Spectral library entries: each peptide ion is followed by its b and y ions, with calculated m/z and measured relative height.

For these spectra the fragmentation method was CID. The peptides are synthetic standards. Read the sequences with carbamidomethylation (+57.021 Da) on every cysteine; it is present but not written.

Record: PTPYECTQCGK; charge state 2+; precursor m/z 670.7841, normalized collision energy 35
199.108(1) <b2>
364.165(1) <y3>
571.734(100) <y9 2+>
588.266(2) <b5>
593.271(2) <y5>
622.258(7) <y10 2+>
753.302(6) <y6>
882.344(7) <y7>
1045.408(3) <y8>
1142.460(25) <y9>

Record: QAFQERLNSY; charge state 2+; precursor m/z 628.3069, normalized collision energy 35
182.081(6) <y1>
200.103(4) <b2>
269.113(31) <y2>
347.171(14) <b3>
383.156(13) <y3>
437.233(4) <b7 2+>
455.225(7) <y7 2+>
475.230(2) <b4>
494.254(18) <b8 2+>
496.240(7) <y4>
528.759(100) <y8 2+>
537.770(51) <b9 2+>
564.278(2) <y9 2+>
604.273(5) <b5>
652.341(27) <y5>
760.374(6) <b6>
781.384(28) <y6>
873.458(18) <b7>
909.442(19) <y7>
987.501(17) <b8>
1056.511(27) <y8>
1074.533(2) <b9>
1127.548(1) <y9>

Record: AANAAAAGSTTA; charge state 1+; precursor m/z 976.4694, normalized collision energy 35
470.236(11) <b6>
507.241(31) <y6>
541.273(31) <b7>
578.278(31) <y7>
598.294(39) <b8>
649.315(11) <y8>
685.326(61) <b9>
786.374(56) <b10>
834.395(22) <y10>
887.422(100) <b11>
905.432(6) <y11>

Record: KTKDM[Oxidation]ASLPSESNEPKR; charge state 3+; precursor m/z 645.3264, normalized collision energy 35
200.637(1) <y3 2+>
230.150(2) <b2>
303.214(3) <y2>
322.180(2) <y5 2+>
346.176(2) <b6 2+>
358.245(2) <b3>
365.696(9) <y6 2+>
400.267(37) <y3>
430.217(2) <y7 2+>
446.234(5) <b8 2+>
473.272(9) <b4>
494.760(6) <b9 2+>
522.259(100) <y9 2+>
529.309(10) <y4>
538.276(5) <b10 2+>
578.801(9) <y10 2+>
602.798(40) <b11 2+>
620.307(6) <b5>
622.318(28) <y11 2+>
657.836(5) <y12 2+>
691.344(6) <b6>
703.335(4) <b13 2+>
730.384(22) <y6>
731.354(29) <y13 2+>
767.856(42) <b14 2+>
778.376(6) <b7>
788.867(11) <y14 2+>
816.383(3) <b15 2+>
852.915(7) <y15 2+>
859.427(13) <y7>
880.430(12) <b16 2+>
891.460(37) <b8>
903.439(32) <y16 2+>
946.459(13) <y8>
988.513(2) <b9>
1043.512(38) <y9>
1156.596(2) <y10>
1204.588(1) <b11>

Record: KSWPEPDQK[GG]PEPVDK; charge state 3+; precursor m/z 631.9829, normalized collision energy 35
216.134(1) <b2>
262.140(4) <y2>
342.682(8) <y6 2+>
402.214(9) <b3>
458.261(18) <y4>
463.751(12) <y7 2+>
499.266(1) <b4>
527.780(10) <y8 2+>
585.293(1) <y9 2+>
587.304(3) <y5>
605.796(43) <b9 2+>
684.356(100) <y6>
698.341(1) <y11 2+>
718.844(5) <b11 2+>
746.868(36) <y12 2+>
816.904(4) <b13 2+>
840.389(29) <b7>
874.418(11) <b14 2+>
883.423(17) <y14 2+>
926.494(5) <y7>
968.447(8) <b8>
1210.585(4) <b9>